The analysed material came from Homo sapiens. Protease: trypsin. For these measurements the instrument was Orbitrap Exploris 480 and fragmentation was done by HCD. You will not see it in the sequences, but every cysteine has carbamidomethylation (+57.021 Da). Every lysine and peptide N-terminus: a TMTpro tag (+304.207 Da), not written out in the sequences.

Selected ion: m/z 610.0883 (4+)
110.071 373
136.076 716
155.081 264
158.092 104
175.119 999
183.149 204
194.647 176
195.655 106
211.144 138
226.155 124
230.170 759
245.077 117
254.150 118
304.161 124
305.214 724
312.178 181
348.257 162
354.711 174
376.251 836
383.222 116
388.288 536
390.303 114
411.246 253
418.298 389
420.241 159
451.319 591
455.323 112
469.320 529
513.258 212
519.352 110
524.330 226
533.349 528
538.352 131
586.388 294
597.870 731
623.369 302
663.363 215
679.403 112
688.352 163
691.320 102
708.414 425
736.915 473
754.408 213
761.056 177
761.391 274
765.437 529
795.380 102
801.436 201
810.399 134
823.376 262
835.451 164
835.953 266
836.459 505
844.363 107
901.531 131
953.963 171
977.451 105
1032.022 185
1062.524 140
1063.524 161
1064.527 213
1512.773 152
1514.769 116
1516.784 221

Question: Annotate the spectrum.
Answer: 175.119 [y1 +R], 312.178 [y2 +H], 411.246 [y3 +V], 524.330 [y4 +I], 708.414 [y6 +PS], 354.711 [y6^2], 765.437 [y7 +G], 383.222 [y7^2], 418.298 [b1 +I], 469.320 [b3^2 +SK], 533.349 [b4^2 +Q], 597.870 [b5^2 +E], 679.403 [b6^2 +Y], 736.915 [b7^2 +D], 801.436 [b8^2 +E], 158.092 [y1-NH3], 1062.524 [y10-H2O], 1063.524 [y10-NH3], 390.303 [a1], 155.081 [internal GP], 245.077 [internal DE], 110.071 [Imm-H], 136.076 [Imm-Y], 305.214 [tag ion], 1064.527 [y10-NH3 isotope]

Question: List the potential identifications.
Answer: ISKQEYDEAGPSIVHR
Estimated confidence: 0.99
Alternative assignments: none